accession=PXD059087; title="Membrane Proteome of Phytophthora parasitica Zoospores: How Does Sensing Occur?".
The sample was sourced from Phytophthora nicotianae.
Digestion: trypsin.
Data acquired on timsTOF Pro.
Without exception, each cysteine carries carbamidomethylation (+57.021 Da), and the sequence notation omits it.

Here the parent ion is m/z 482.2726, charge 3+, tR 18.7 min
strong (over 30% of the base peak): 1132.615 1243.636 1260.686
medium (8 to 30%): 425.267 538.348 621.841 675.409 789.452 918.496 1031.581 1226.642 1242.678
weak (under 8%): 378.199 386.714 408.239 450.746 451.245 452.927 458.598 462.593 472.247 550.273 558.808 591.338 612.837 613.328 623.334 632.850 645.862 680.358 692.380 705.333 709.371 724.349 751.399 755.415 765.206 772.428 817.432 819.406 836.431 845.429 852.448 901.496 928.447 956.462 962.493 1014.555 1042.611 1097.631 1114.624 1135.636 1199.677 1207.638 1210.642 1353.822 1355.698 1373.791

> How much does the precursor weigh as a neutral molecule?
With 1.00728 as the proton mass, (m/z − 1.00728) × 3 = 1443.796 Da.

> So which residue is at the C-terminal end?
Residue: arginine (R).

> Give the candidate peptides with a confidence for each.
ALQTLENHLHLR
P(correct): 0.99

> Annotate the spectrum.
| m/z | ion |
|---|---|
| 425.267 | y3 |
| 538.348 | y4 |
| 675.409 | y5 |
| 789.452 | y6 |
| 918.496 | y7 |
| 1031.581 | y8 |
| 1132.615 | y9 |
| 1260.686 | y10 |
| 458.598 | y11(3+) |
| 408.239 | y3-17 |
| 772.428 | y6-17 |
| 386.714 | y6-17(2+) |
| 450.746 | y7-18(2+) |
| 1014.555 | y8-17 |
| 1114.624 | y9-18 |
| 1242.678 | y10-18 |
| 621.841 | y10-18(2+) |